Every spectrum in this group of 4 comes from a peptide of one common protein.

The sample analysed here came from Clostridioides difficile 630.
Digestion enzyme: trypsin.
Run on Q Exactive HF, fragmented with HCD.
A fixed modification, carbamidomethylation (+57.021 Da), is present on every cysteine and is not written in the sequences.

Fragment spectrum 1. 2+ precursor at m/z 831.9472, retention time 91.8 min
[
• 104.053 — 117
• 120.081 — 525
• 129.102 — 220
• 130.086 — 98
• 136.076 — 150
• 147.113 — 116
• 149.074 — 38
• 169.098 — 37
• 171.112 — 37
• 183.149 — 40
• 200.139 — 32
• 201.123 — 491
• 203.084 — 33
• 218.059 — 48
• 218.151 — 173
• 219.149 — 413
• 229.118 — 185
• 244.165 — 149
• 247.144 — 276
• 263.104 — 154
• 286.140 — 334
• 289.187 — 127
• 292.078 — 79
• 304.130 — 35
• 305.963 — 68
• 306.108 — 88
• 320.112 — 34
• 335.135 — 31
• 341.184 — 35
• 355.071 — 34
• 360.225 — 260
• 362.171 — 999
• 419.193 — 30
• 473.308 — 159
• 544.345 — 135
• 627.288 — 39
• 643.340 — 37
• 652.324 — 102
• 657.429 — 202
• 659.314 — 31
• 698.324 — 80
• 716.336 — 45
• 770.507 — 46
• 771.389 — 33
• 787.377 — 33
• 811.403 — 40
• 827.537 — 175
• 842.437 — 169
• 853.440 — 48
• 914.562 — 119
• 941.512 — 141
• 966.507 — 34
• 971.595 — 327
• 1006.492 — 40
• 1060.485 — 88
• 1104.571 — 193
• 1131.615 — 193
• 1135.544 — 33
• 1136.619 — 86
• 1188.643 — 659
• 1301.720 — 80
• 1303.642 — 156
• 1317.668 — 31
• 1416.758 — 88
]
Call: VFDIGCGSGILAIAAAK (0.99)
Marked peaks:
b3	362.171
y13	1188.643
imm(F)	120.081
y2-NH3	201.123
a2	219.149
int DIG	286.140
y11	971.595
b2	247.144
y4	360.225
y1-H2O	129.102
y7	657.429
y12	1131.615
int DI	229.118
y9	827.537
y2	218.151
y5	473.308
int FD	263.104
y6	544.345
y3	289.187
y10	914.562
y1	147.113
y1-NH3	130.086
y15	1416.758
y14	1301.720
int GC	218.059
y8	770.507
int IG	171.112
y2-H2O	200.139

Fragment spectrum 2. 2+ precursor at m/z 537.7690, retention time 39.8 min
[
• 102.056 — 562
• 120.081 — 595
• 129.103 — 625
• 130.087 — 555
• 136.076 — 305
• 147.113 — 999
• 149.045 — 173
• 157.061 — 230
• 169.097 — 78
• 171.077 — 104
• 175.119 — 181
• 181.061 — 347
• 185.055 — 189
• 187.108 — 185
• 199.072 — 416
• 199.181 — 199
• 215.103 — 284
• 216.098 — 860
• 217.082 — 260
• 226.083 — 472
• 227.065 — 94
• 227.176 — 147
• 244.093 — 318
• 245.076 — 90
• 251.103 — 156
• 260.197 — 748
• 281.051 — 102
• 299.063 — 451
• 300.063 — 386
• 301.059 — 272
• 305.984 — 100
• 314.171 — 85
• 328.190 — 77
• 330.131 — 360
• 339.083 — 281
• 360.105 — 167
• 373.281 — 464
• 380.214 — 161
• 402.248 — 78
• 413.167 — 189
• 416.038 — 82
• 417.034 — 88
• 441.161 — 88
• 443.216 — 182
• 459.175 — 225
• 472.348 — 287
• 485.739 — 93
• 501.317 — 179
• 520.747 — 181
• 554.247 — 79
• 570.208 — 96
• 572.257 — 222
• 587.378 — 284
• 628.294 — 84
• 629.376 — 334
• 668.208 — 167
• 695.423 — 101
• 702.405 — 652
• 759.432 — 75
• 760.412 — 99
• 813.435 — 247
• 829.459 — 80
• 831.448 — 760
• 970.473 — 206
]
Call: NEEDDVLIK (0.99)
Marked peaks:
y1	147.113
a2	216.098
y7	831.448
y2	260.197
y6	702.405
y1-H2O	129.103
imm(E)	102.056
y1-NH3	130.087
b2-H2O	226.083
y3	373.281
int DDV	330.131
b2	244.093
y4	472.348
y5	587.378
y7-H2O	813.435
int EDDV	459.175
int DDVL	443.216
int EDD	360.105
b2-NH3	227.065
int DVL	328.190

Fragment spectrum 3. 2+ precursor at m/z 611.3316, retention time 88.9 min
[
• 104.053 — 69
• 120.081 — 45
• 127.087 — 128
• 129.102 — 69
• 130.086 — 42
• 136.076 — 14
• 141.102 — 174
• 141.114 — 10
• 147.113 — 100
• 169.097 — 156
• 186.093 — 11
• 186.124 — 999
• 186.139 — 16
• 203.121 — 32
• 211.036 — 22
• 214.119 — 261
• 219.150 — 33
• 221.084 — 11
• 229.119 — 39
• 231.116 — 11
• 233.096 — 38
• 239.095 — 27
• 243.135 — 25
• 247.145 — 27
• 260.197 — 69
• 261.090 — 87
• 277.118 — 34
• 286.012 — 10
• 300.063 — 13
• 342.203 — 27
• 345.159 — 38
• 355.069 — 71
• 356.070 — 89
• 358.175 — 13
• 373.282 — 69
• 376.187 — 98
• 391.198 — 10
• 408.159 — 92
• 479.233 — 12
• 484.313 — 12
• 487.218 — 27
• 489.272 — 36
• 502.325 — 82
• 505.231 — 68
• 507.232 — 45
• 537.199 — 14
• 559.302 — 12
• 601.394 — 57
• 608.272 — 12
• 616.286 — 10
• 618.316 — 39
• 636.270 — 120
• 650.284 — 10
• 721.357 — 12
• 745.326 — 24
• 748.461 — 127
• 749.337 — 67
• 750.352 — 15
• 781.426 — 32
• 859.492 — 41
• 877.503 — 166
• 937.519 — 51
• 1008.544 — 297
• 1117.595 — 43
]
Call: NVMEFVEIIK (0.99)
Marked peaks:
a2	186.124
y8	1008.544
b2	214.119
y7	877.503
y6	748.461
y1	147.113
int EFV	376.187
int MEF	408.159
int ME	261.090
y4	502.325
y2	260.197
y3	373.282
imm(M)	104.053
y1-H2O	129.102
int EFVE	505.231
y5	601.394
imm(F)	120.081
int VMEF	507.232
y1-NH3	130.086
y7-H2O	859.492
int VE	229.119
b3	345.159
int ME-CO	233.096
int FVEI	489.272
int EF	277.118
int FV-CO	219.150
int VM-CO	203.121
int VEI	342.203
int FV	247.145
int EI	243.135
int EFV-H2O	358.175
y4-H2O	484.313
int VM	231.116

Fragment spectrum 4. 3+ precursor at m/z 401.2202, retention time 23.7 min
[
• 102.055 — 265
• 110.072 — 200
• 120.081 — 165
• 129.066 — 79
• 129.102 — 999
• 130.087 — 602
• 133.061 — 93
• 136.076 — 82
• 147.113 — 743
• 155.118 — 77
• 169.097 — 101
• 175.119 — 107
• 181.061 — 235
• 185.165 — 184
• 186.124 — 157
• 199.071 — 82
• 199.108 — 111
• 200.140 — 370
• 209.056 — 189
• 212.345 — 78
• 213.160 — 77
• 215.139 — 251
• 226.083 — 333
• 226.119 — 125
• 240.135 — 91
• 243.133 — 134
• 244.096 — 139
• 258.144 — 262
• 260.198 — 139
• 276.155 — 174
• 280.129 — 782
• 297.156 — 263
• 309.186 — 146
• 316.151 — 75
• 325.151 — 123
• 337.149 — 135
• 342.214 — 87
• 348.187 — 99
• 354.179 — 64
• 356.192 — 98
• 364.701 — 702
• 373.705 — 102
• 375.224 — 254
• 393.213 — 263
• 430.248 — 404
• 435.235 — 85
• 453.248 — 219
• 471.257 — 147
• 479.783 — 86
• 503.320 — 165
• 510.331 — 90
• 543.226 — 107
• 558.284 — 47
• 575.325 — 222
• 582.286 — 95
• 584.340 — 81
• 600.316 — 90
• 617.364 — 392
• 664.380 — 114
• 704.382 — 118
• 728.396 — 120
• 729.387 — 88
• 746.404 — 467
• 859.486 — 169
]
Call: ENVLENKVEK (0.99)
Marked peaks:
y1-H2O	129.102
y1	147.113
y6-H2O++	364.701
y1-NH3	130.087
y6	746.404
y7++	430.248
y5	617.364
b2-H2O	226.083
a1	102.055
y2-H2O	258.144
y3	375.224
int LE-CO	215.139
int VL-CO	185.165
y2	276.155
y7	859.486
y4	503.320
int ENKV	471.257
y5++	309.186
b2	244.096
int LE	243.133
b3-H2O	325.151
y6-H2O	728.396
y6++	373.705
y6-NH3	729.387
int NKV	342.214
y8++	479.783
int VL	213.160

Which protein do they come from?
Ribosomal protein L11 methyltransferase (prmA, Q182D8).

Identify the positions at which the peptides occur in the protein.
NEEDDVLIK (60-68), NVMEFVEIIK (76-85), VFDIGCGSGILAIAAAK (181-197), ENVLENKVEK (218-227).

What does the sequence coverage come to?
46 out of 315 residues (15%).